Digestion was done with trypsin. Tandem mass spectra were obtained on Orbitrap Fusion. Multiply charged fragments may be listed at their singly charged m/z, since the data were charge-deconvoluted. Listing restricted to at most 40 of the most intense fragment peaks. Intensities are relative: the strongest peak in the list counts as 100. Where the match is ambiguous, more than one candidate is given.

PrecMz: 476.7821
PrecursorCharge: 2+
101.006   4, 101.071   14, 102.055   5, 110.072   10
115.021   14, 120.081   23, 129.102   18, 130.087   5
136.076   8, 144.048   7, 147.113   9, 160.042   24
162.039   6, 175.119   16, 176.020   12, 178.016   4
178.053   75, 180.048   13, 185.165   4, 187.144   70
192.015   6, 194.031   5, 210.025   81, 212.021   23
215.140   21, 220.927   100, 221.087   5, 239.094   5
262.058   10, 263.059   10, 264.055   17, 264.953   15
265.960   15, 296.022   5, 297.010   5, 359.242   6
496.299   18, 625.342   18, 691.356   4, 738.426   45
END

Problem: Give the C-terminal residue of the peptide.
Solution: R = arginine.

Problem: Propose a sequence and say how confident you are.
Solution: TILEHALR
Estimated confidence: very high

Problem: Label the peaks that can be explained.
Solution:
- E immonium, 102.055
- H immonium, 110.072
- y1, 175.119
- a2, 187.144
- b2, 215.140
- y3, 359.242
- y4, 496.299
- y5, 625.342
- y6, 738.426

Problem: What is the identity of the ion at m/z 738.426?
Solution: m/z 738.426 = y6; the last 6 residues (LEHALR), charge 1+.